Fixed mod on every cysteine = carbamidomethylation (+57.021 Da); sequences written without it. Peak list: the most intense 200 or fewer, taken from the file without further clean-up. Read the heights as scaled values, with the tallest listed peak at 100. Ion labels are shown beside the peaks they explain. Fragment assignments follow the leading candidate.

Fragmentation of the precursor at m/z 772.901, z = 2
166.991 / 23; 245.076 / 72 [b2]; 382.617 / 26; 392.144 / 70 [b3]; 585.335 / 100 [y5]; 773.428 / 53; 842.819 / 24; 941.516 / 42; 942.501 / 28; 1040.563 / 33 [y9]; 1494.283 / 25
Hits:
* EDFIVLQDPLNNK (0.90)
Modified residues: none
Theoretical neutral mass: 1543.7882 Da
Share of listed intensity explained: 55%
Cleavages seen: 4 of 12
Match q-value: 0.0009
Precursor neutral mass: 1543.787 Da
Residues the ladder does not order: E1-D2, V5-D8, P9-K13

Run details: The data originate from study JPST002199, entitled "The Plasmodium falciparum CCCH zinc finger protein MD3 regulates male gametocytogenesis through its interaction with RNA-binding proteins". Protein cleavage by trypsin. Fragment ions were generated by HCD.